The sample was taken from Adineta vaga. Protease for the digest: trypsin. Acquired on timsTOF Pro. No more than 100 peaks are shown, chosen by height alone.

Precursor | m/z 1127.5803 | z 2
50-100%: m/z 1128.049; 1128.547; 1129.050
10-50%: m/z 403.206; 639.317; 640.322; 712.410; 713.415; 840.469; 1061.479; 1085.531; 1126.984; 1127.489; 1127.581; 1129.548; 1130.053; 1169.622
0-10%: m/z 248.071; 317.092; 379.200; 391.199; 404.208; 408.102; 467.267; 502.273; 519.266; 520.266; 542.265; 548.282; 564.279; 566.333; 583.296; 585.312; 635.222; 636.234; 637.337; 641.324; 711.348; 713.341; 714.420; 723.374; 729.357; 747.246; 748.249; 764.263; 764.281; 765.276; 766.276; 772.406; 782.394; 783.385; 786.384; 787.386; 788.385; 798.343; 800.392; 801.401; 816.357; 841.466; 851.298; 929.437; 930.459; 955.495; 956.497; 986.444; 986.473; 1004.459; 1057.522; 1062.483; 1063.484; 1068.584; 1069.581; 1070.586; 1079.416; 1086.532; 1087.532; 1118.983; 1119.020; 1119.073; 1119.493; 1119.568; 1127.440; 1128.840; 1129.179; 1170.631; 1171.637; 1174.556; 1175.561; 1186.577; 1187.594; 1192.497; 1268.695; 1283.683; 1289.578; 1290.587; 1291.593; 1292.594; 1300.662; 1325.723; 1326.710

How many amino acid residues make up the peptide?
Number of residues: 20.

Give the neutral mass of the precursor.
Evaluating 2 × (m/z − 1.00728) gives 2253.146 Da.

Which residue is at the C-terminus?
R, that is, arginine.

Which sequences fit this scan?
LGYTFFAEGVTLDQPLVNNR
Probability: 99%
Could also be: none found

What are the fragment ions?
{"403.206": "y3", "502.273": "y4", "712.410": "y6", "840.469": "y7", "955.495": "y8", "1068.584": "y9", "1169.622": "y10", "585.312": "y10 2+", "1268.695": "y11", "1325.723": "y12", "729.357": "b6", "800.392": "b7", "929.437": "b8", "986.473": "b9", "1085.531": "b10", "1186.577": "b11", "564.279": "b5-H2O", "711.348": "b6-H2O", "782.394": "b7-H2O", "772.406": "a7", "1119.073": "precursor-NH3 2+", "1127.581": "precursor 2+", "404.208": "y3 isotope", "713.415": "y6 isotope", "714.420": "y6 2nd isotope", "801.401": "b7 isotope", "841.466": "y7 isotope", "956.497": "y8 isotope", "1069.581": "y9 isotope", "1070.586": "y9 2nd isotope", "1086.532": "b10 isotope", "1087.532": "b10 2nd isotope", "1119.568": "precursor-NH3 2+ isotope", "1170.631": "y10 isotope", "1171.637": "y10 2nd isotope"}
Further peaks fit a co-eluting peptide: SC[Carbamidomethyl]C[Carbamidomethyl]INESLDIGTM[Oxidation]FPYMAK [z=2] - b2 248.071, b3 408.102, b7 851.298, y8 1004.459, y9 1061.479, b9 1079.416, y10 1174.556, b10 1192.497